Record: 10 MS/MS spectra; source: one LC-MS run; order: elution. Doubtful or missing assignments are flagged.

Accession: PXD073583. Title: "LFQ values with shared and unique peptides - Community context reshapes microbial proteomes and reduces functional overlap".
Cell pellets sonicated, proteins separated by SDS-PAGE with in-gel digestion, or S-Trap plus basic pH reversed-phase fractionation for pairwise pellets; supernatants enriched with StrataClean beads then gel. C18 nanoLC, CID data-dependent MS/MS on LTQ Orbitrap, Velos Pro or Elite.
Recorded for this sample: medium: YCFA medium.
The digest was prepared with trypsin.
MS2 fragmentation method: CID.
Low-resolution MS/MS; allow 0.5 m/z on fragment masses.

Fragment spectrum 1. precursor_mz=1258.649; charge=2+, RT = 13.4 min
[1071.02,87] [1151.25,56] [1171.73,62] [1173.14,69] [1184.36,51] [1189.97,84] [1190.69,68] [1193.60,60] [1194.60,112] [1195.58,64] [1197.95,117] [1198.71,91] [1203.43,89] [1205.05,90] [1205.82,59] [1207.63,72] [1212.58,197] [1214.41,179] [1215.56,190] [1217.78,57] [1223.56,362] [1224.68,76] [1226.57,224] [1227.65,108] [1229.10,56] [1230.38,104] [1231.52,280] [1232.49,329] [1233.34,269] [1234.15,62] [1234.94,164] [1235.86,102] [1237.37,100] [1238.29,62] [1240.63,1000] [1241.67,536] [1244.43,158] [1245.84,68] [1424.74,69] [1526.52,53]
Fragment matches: none made
Potential peptides: unknown

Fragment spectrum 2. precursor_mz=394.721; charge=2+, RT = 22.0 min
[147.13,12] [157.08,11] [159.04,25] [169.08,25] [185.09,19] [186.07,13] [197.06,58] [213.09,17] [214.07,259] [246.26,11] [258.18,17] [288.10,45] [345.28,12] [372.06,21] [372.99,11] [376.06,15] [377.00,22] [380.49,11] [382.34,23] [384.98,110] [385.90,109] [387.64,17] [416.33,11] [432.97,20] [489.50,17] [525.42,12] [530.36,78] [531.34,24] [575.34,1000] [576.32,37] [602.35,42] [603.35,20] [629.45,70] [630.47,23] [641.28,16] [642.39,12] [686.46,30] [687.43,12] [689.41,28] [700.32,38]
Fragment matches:
* 575.34 = y5
* 214.07 = b2
* 197.06 = b2-NH3
* 288.10 = y5²⁺
* 576.32 = y5+i
* 689.41 = y6
Potential peptides:
- VNPSMIK 0.50
- other 0.50

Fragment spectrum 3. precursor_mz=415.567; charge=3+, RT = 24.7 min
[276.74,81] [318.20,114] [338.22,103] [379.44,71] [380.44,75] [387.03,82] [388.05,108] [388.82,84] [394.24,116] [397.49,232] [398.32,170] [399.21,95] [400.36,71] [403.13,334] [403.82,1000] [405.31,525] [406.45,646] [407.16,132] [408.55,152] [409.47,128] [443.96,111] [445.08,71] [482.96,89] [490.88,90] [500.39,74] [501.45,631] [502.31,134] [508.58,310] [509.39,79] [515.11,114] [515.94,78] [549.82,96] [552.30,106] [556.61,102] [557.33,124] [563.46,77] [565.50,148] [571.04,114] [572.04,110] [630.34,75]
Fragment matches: none made
Potential peptides: no confident match

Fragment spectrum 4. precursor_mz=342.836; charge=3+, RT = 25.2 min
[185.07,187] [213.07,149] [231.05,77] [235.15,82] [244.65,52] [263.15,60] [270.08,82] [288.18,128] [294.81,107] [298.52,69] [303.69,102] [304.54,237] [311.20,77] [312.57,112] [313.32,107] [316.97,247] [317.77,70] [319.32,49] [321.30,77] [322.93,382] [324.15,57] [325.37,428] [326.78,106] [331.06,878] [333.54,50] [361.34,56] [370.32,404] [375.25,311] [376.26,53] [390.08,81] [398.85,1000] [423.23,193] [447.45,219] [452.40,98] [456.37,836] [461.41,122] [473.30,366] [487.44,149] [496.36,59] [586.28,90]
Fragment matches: none made
Potential peptides: unidentified

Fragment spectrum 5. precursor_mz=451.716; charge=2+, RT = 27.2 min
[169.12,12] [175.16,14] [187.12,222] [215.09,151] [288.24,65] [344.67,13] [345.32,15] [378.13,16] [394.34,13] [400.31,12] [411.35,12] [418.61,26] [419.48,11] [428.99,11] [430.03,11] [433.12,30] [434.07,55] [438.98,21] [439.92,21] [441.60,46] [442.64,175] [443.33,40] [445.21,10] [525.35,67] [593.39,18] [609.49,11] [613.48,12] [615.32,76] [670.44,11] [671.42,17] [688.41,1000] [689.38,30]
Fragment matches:
* 688.41 = y5
* 187.12 = a2
* 442.64 = prec-H2O²⁺
* 215.09 = b2
* 525.35 = y4
* 689.38 = y5+i
Potential peptides:
- DVYNTYK 0.85
- other 0.15

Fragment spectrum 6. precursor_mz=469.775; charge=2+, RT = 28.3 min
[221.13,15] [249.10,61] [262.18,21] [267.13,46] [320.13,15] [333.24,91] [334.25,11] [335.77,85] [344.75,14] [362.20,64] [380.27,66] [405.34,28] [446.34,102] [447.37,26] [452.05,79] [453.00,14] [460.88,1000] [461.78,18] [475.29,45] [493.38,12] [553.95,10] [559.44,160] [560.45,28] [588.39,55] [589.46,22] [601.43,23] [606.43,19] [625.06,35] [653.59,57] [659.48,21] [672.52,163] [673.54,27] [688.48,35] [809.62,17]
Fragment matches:
* 460.88 = prec-H2O²⁺
* 333.24 = y3
* 362.20 = b3-NH3
* 249.10 = b2-NH3
* 588.39 = b5-H2O
* 606.43 = b5
Potential peptides:
- QHLVKEGK 0.85
- other 0.15

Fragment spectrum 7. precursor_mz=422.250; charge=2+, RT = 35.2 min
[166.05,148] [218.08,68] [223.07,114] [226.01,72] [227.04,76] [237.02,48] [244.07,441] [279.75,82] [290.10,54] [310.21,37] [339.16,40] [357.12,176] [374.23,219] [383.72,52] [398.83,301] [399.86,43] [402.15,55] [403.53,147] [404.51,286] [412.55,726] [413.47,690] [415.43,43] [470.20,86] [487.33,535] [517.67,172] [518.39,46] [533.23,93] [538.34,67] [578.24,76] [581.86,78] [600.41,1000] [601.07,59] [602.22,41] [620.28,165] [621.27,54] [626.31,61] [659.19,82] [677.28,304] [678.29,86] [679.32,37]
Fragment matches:
* 600.41 = y6
* 487.33 = y5
* 244.07 = b2
* 374.23 = y4
* 357.12 = b3
* 470.20 = b4
* 227.04 = b2-NH3
* 226.01 = b2-H2O
* 218.08 = y2
* 626.31 = b6
* 339.16 = b3-H2O
Potential peptides:
- DQILGVAK 0.75
- other 0.25

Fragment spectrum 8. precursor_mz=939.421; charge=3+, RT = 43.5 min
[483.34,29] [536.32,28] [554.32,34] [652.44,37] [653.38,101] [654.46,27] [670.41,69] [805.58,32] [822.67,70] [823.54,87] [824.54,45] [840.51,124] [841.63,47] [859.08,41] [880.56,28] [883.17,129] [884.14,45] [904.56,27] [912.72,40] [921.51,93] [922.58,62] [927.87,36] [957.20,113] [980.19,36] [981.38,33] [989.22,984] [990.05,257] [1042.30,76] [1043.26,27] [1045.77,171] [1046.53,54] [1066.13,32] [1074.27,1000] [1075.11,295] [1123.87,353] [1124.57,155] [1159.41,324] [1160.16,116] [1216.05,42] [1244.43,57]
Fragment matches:
* 1074.27 = y21²⁺
* 989.22 = y19²⁺
* 1123.87 = y22²⁺
* 1159.41 = y23²⁺
* 1045.77 = y20²⁺
* 883.17 = y17²⁺
* 840.51 = b10
* 653.38 = b8-NH3
* 823.54 = b10-NH3
* 670.41 = b8
* 841.63 = b10+i
* 824.54 = b10-NH3+i
* 652.44 = b8-H2O
* 927.87 = b20²⁺
* 554.32 = b7-NH3
* 654.46 = b8-NH3+i
Potential peptides:
- GNASGLAVGLPDGQMGNSEVGHM(+15.99)NM(+15.99)GAGR 0.55
- GNASGLAVGLPDGQM(+15.99)GNSEVGHM(+15.99)NMGAGR 0.20
- GNASGLAVGLPDGQM(+15.99)GNSEVGHMNM(+15.99)GAGR 0.15
Positional isomers that this scan does not fully resolve.

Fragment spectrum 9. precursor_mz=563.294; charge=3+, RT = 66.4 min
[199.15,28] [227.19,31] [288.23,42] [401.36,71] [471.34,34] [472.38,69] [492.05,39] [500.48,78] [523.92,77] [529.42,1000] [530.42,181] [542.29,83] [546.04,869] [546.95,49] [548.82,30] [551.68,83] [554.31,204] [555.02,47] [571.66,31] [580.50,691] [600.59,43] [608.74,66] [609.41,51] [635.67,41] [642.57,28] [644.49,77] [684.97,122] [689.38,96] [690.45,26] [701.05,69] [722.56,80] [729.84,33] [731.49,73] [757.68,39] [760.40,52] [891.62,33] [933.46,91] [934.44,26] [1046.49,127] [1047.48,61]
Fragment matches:
* 529.42 = y4
* 580.50 = y9²⁺ or b10²⁺
* 530.42 = y4+i
* 1046.49 = b9
* 933.46 = b8
* 523.92 = b9²⁺
* 1047.48 = b9+i
* 757.68 = b13²⁺
* 642.57 = y5
* 934.44 = b8+i
Potential peptides:
- EGRGEQFEILPEKR 0.40
- other 0.60

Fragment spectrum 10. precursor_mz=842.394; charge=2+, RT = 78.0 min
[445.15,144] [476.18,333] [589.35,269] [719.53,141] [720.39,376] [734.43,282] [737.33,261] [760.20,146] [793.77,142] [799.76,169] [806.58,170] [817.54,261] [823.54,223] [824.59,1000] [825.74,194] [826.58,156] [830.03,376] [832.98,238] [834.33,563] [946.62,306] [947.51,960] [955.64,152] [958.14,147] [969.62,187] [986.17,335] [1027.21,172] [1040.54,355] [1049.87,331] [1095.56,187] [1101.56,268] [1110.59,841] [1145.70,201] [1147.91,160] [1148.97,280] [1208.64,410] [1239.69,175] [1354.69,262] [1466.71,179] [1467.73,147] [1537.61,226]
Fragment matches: none made
Potential peptides: no confident match